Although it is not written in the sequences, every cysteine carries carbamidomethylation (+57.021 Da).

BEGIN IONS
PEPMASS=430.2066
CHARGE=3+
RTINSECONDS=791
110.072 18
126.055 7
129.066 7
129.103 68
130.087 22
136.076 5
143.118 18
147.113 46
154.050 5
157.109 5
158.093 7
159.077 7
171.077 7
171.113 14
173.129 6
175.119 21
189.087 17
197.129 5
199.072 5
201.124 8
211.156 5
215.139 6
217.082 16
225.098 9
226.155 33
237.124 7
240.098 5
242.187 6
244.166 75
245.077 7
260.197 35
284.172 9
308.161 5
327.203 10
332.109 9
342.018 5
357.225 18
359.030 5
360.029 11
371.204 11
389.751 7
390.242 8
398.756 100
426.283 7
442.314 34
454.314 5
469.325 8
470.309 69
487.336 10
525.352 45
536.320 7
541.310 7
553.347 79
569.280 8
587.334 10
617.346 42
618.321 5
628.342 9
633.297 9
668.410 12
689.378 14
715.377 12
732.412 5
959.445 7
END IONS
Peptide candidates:
1. ISEDESSGLSHK (probable, 90%)
Molecular formula: C52H85N15O23
Calculated mass: 1287.5943 Da
Precursor mass error: +2.9 ppm
Share of listed intensity explained: 20%
Bonds covered: 8 of 11
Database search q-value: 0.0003
Species: Mus musculus
Order taken from the database: I1-S2, D4-E5, G8-L9
Ions assigned:
imm(H) 110.07
y(1)-H2O 129.10
y(1)-NH3 130.09
y(1) 147.11
a(2) 173.13
b(2) 201.12
y(2) 284.17
y(3) 371.20
y(5) 541.31
y(6) 628.34
y(7) 715.38
y(9) 959.45

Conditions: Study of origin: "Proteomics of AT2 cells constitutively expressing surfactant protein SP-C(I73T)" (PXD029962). Organism: Mus musculus. Experimental condition: strain: C57BL/6J; material: isolated lung alveolar type 2 cells; genotype: Sftpc I73T knock-in (I73T/CreERT). The protease here was trypsin. The measurements used Q Exactive HF as the mass spectrometer and HCD for fragmentation.